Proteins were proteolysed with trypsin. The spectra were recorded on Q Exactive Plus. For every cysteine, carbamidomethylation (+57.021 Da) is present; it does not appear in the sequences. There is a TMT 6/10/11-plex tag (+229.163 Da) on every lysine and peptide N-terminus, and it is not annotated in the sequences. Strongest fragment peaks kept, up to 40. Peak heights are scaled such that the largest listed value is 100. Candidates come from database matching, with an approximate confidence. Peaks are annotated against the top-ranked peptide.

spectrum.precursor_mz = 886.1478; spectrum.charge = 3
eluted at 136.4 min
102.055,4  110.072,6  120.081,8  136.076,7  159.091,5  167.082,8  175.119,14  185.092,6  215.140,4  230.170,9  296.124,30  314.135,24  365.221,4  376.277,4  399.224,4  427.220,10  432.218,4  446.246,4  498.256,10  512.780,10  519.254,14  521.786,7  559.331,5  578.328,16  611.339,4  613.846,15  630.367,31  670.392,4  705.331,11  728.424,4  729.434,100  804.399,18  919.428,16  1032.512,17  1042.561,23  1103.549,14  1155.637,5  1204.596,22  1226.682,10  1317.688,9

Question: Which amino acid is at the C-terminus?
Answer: R = arginine.

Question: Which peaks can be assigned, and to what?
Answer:
y1	175.119
y3	432.218
y4	519.254
y5	705.331
y6	804.399
y7	919.428
y8	1032.512
y9	1103.549
y10	1204.596
y11	1317.688
b2	446.246
b3	559.331
b4	630.367
b5	729.434
b8	1042.561
b9	1155.637
b10	1226.682
PS-H2O internal	167.082
PS internal	185.092
LT internal	215.140
PSE-H2O internal	296.124
PSE internal	314.135
ALDV internal	399.224
PSEL internal	427.220
PSELA internal	498.256
PSELAL internal	611.339
E immonium	102.055
W immonium	159.091
whole tag	230.170

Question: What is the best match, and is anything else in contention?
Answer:
1. SELAVPSELALLTALDVWSQER, 0.99

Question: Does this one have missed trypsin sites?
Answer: Zero missed sites.